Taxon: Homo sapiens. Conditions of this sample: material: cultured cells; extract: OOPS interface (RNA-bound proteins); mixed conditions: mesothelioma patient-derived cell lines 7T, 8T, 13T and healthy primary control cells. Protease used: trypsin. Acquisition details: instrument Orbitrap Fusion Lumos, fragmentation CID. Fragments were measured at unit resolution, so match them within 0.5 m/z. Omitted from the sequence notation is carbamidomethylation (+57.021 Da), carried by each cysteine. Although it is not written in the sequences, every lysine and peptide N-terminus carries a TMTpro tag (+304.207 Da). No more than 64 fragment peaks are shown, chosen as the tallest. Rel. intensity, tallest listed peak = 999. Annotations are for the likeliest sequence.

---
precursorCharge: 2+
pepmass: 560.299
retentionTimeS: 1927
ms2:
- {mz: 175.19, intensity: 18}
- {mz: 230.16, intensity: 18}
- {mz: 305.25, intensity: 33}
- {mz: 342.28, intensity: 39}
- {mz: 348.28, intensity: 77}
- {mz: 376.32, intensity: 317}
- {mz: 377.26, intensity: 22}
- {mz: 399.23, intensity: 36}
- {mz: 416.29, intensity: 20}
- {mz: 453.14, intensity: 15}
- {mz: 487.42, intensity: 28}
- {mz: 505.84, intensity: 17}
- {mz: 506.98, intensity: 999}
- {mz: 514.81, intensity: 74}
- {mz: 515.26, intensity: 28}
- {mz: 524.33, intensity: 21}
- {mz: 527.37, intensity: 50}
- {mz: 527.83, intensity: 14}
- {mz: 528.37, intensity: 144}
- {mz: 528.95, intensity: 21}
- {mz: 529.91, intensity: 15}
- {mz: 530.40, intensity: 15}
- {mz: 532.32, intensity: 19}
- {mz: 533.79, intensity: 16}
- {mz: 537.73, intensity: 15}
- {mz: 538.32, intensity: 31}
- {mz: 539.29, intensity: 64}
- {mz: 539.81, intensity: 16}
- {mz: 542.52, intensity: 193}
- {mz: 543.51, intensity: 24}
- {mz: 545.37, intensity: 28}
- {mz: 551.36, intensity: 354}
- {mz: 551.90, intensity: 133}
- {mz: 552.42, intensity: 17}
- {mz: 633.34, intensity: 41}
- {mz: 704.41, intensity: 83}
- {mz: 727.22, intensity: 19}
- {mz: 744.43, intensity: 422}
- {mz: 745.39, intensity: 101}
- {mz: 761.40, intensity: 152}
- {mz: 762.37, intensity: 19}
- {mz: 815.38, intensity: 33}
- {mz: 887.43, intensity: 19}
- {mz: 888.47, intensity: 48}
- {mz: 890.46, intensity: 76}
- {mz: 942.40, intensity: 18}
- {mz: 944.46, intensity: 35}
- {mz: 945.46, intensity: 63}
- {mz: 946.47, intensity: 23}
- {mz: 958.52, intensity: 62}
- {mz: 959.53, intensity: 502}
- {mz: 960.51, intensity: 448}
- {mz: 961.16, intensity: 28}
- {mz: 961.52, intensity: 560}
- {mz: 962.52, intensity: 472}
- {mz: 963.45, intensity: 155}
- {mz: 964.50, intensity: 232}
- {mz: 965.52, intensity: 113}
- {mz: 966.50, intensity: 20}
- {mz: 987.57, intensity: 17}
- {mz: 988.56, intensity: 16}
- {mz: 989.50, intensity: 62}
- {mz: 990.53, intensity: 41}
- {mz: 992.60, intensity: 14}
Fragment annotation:
175.19	y1+
487.42	y5+
744.43	y7+
376.32	b1+
633.34	b3+
704.41	b4+
761.40	b5+
945.46	b7+
342.28	y3-NH3+
399.23	y4-NH3+
348.28	a1+
551.36	precursor-H2O++
377.26	b1+ M+1
745.39	y7+ M+1
762.37	b5+ M+1
946.47	b7+ M+1
First choice: APCAGPSR - 0.95
Mods: only the fixed ones | Molecular formula: C40[13C]7H79N13[15N]2O14S | Calculated monoisotopic mass: 1118.5827 Da | Matched intensity: 26% | Backbone bonds with an ion: 5 of 7 | Protein: Multiple myeloma tumor-associated protein 2 (MMTAG2, Q9BU76) | Order not fixed by the main ion series: P2-C3, P6-S7